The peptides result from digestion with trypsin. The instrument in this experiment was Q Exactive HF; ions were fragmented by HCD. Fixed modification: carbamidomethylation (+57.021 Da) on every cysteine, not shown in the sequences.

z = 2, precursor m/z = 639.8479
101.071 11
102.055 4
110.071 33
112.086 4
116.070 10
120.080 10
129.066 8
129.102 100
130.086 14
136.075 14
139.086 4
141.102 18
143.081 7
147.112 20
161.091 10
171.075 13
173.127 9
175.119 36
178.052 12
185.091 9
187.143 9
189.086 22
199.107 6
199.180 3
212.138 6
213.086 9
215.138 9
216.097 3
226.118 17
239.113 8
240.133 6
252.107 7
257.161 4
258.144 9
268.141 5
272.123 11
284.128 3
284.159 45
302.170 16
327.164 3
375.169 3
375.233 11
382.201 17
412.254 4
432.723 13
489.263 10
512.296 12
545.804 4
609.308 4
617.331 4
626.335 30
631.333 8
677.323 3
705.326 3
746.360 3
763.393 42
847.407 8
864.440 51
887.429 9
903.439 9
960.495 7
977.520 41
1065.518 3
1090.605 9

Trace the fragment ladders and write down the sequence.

From precursor m/z 639.8479 and charge 2+, the neutral mass comes to 1277.681 Da.

y ladder from the C-terminus, baseline water + proton = 19.018:
y1 175.119: +156.101 = R
y3 375.233: +200.114 = possibly L/I + S, or T + V
y4 512.296: +137.063 = H
y5 626.335: +114.039 = N
y6 763.393: +137.058 = H
y7 864.440: +101.047 = T
y8 977.520: +113.080 = L/I
y9 1090.605: +113.085 = L/I
From the final y ion to the whole peptide (MH+): 188.08 = possibly S + T

b ladder, read from the N-terminal end, beginning with a proton (1.007):
b2 189.086: +188.079 = possibly G + M, or S + T
b3 302.170: +113.084 = L/I

Sequence with mass gaps: [gap 188.079]LLTHNH[gap 200.114]R. L = Leu or Ile.

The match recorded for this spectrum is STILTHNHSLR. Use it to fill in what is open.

ST weighs 188.080, for the gap of 188.079.
SL weighs 200.116, for the gap of 200.114.
The whole peptide comes to 1277.684 Da, against 1277.681 measured.

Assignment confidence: 99%
Fragment assignments:
110.071 Imm-H
112.086 Imm-R-NH3
161.091 a(2)
171.075 b(2)-H2O
175.119 y(1)
187.143 internal-TI-CO
189.086 b(2)
215.138 internal-TI
239.113 internal-TH
252.107 internal-HN
284.159 b(3)-H2O
302.170 b(3)
375.233 y(3)
382.201 y(6)(2+)
432.723 y(7)(2+)
489.263 y(8)(2+)
512.296 y(4)
545.804 y(9)(2+)
609.308 y(5)-NH3
626.335 y(5)
631.333 parent-NH3(2+)
746.360 y(6)-NH3
763.393 y(6)
847.407 y(7)-NH3
864.440 y(7)
887.429 b(8)-NH3
960.495 y(8)-NH3
977.520 y(8)
1090.605 y(9)